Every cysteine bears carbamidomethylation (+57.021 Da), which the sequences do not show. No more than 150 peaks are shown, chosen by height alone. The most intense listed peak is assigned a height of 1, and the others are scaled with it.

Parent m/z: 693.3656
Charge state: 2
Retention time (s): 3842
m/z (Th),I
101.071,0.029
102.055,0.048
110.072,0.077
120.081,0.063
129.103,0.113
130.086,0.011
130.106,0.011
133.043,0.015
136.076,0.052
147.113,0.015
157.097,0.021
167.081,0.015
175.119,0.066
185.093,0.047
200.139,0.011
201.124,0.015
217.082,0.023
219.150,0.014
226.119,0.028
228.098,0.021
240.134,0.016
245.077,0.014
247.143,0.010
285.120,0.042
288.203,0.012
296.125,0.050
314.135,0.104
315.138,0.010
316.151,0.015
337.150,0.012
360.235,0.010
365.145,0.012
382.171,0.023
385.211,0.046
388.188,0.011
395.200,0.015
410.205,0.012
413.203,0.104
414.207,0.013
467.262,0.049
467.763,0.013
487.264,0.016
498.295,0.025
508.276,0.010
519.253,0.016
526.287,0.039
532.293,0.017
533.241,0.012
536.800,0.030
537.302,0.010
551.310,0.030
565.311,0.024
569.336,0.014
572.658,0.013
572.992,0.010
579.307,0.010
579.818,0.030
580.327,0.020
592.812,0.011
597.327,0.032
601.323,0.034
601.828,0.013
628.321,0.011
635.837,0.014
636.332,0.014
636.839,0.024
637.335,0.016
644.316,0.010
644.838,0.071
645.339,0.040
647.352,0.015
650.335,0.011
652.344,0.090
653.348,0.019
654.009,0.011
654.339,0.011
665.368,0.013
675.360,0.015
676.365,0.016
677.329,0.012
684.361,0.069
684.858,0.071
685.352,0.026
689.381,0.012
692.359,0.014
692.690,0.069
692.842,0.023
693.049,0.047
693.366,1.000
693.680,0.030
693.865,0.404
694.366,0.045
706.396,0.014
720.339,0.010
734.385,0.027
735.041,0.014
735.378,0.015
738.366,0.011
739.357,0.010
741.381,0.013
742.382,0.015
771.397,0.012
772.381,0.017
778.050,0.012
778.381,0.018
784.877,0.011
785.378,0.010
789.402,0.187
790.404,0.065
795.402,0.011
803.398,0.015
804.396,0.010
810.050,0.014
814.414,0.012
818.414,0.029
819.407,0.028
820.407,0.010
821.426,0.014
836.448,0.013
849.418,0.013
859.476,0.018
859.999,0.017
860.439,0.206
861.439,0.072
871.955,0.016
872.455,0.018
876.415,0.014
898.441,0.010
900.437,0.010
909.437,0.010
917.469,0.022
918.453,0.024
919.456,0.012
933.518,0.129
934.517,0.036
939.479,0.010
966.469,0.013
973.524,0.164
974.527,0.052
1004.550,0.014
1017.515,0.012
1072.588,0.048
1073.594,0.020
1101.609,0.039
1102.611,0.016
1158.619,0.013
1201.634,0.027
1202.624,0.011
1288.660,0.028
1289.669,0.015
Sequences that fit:
1. [Acetyl]-ANGPAPFSEIGKR - 99%
Modifications: acetylation on the N-terminus
Elemental formula: C61H96N18O19
Error: +4.9 ppm
Intensity explained: 41%
Backbone bonds with an ion: 7 of 12
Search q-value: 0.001
Residues whose order the peaks leave open: P6-I10, G11-K12
Ion assignments:
imm. E: 102.055
imm. F: 120.081
y1: 175.119
internal GPA: 226.119
b2: 228.098
b3: 285.120
y3: 360.235
b4-NH3: 365.145
b4: 382.171
y8(2+): 467.262
y8(2+) iso1: 467.763
b6-NH3: 533.241
y10(2+): 551.310
y11(2+): 579.818
y12-NH3(2+): 628.321
y12(2+): 636.839
y12(2+) iso1: 637.335
parent-H2O(2+): 684.361
parent-NH3(2+): 684.858
parent(2+): 693.366
parent(2+) iso1: 693.865
parent(2+) iso2: 694.366
y8: 933.518
y8 iso1: 934.517
y9: 1004.550
y10: 1101.609
y10 iso1: 1102.611
y11: 1158.619

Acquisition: The sample: material: tempeh; extract: SDS lysate, S-Trap tryptic peptides. The digestion used trypsin. Instrument: Orbitrap Exploris 480 (fragmentation by HCD).